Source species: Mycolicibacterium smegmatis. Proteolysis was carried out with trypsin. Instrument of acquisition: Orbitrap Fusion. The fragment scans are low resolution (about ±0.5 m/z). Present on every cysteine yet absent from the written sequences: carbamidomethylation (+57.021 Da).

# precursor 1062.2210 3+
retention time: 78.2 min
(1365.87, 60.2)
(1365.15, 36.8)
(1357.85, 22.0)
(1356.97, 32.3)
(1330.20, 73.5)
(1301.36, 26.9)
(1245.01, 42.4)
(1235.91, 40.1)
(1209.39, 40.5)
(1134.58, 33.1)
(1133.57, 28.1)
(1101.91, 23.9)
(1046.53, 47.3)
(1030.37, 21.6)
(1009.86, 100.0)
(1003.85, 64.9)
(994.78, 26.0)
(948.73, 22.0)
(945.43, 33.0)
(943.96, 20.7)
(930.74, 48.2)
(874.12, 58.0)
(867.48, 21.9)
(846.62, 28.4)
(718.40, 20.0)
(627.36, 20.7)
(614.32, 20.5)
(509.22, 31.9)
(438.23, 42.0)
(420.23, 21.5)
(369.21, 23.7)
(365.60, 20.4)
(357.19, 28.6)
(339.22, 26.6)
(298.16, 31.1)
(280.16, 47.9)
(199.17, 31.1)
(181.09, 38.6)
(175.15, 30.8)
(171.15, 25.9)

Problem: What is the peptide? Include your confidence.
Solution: SAPTVAGLATNTLKLPEYSHSTVEVLNSER
Estimated probability: 99%

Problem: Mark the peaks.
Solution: 1009.86 y28(3+); 874.12 y15(2+); 930.74 y16(2+); 1046.53 y9; 1245.01 y22(2+); 438.23 b5-H2O; 1209.39 y21(2+); 1365.15 y25(2+); 945.43 y8; 175.15 y1; 357.19 b4; 846.62 y7; 1133.57 y10; 1301.36 y23(2+); 339.22 b4-H2O; 994.78 y17(2+); 1101.91 y19(2+)

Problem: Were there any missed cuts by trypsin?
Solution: Missed cleavage count: 1; located after K14.

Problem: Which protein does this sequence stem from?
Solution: Fatty acid synthase (MSMEI_4637, I7GCU8), residues 1707 to 1736.